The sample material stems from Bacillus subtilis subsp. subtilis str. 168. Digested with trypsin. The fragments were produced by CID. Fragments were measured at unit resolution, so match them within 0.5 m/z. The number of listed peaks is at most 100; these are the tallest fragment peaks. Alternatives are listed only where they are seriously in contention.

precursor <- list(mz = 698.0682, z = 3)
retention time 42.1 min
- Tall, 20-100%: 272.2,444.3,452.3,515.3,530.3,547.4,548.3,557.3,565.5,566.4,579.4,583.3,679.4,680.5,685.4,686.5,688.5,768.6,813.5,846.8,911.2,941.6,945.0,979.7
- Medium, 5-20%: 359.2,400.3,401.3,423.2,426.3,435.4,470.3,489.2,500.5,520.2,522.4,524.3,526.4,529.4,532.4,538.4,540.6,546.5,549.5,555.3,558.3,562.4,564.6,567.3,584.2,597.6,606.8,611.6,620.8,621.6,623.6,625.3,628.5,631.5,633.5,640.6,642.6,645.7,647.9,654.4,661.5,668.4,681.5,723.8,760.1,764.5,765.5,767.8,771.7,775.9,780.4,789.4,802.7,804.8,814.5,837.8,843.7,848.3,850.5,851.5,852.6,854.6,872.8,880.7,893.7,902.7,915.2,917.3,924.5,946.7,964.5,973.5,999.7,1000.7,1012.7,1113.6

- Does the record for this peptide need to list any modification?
  No reportable modification.

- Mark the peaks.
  [(685.4, "y6"), (813.5, "y7"), (911.2, "b17^2"), (941.6, "y8"), (768.6, "y14^2"), (557.3, "y10^2 or b5"), (515.3, "y4"), (846.8, "b16^2"), (444.3, "b4"), (272.2, "y2"), (979.7, "b9"), (401.3, "y3"), (640.6, "b12^2"), (880.7, "b8"), (628.5, "y5"), (1012.7, "y9"), (1113.6, "y10"), (606.8, "y11^2"), (814.5, "y7 isotope"), (668.4, "y6-NH3"), (924.5, "y8-NH3")]

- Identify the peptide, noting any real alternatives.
  IKTTLPLLVTAQQGLNEPR
ID confidence: high, 99%
Close rivals: none